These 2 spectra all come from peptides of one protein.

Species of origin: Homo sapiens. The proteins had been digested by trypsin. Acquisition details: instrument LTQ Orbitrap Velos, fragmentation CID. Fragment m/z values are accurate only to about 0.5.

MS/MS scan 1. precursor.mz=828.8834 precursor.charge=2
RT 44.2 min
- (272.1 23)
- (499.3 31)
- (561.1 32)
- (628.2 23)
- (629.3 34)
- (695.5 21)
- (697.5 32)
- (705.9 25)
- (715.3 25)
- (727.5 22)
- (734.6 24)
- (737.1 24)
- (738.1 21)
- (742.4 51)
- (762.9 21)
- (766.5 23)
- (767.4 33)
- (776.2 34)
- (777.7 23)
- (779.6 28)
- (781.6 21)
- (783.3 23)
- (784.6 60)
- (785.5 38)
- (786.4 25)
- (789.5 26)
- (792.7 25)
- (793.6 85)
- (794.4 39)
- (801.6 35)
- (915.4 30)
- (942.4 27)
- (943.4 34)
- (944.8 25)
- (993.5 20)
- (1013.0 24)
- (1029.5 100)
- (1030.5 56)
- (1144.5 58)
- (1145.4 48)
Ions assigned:
272.1 → y2 +PR
499.3 → y4 +NL
742.4 → y5 +Y[Phospho]
942.4 → y7 +SL
1029.5 → y8 +S
1144.5 → y9 +D
793.6 → y14++
628.2 → b7
715.3 → b8 +S
915.4 → b10 +SL
1030.5 → y8 M+1
1145.4 → y9 M+1
Hits:
* APSASVDSSLY[Phospho]NLPR (near certain, 99%)

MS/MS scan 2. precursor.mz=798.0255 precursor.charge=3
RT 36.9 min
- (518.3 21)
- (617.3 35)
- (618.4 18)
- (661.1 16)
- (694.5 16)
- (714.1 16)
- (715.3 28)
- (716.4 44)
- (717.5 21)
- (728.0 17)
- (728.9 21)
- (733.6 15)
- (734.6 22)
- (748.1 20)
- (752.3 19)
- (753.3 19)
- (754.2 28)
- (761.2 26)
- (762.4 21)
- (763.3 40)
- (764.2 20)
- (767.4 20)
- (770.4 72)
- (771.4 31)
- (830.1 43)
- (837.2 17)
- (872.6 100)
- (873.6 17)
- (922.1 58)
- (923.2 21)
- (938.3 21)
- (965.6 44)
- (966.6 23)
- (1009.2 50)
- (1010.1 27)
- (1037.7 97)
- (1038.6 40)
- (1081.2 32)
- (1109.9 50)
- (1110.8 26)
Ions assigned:
518.3 → y4
617.3 → y5 +V
716.4 → y6 +V
837.2 → y13++
872.6 → y14++ +A
922.1 → y15++ +V
965.6 → y16++ +S
1009.2 → y17++ +S
1037.7 → y18++ +G
1081.2 → y19++ +S
1109.9 → y20++ +G
938.3 → b18++
830.1 → b16-H2O++
618.4 → y5 M+1
717.5 → y6 M+1
Hits:
* SSGSGSSVADERVDY[Phospho]VVVDQQK (near certain, 99%)

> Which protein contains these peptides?
GRB2-associated-binding protein 1 (GAB1, Q13480).

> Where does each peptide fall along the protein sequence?
APSASVDSSLYNLPR (249-263), SSGSGSSVADERVDYVVVDQQK (645-666).

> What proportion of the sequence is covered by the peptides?
A total of 37 of 694 residues (5%).